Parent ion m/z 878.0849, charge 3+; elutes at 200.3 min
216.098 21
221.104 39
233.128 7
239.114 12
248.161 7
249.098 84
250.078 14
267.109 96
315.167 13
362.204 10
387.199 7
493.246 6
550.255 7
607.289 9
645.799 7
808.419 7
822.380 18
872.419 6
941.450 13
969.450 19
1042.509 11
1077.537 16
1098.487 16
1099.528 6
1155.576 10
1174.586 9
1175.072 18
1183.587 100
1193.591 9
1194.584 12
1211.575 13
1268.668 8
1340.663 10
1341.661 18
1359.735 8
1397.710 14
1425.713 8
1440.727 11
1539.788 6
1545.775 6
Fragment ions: 248.161 y2; 362.204 y3; 493.246 y4; 607.289 y5; 822.380 y7; 969.450 y8; 1098.487 y9; 1211.575 y10; 1425.713 y12; 1077.537 y18²⁺; 1183.587 y20²⁺; 267.109 b2; 1175.072 y20-NH3²⁺; 249.098 b2-H2O; 645.799 b11-H2O²⁺; 239.114 a2; 872.419 precursor-NH3³⁺; 216.098 int SQ
Candidates:
#1 EHPDAWTRVDTILEFSQNMNTK: very high, 99%
Modified residues: none
Chemical formula: C114H174N32O38S
Mass error: -2.2 ppm
Stretches of unproven order: E1-H2, P3-D4, A5-D10, T11-I12, S16-Q17, T21-K22

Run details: The sample was sourced from Homo sapiens. Sample conditions: material: high-grade serous ovarian tumour tissue; clinical group: high-grade serous ovarian cancer. Cleaved with trypsin. The data were collected using HCD fragmentation.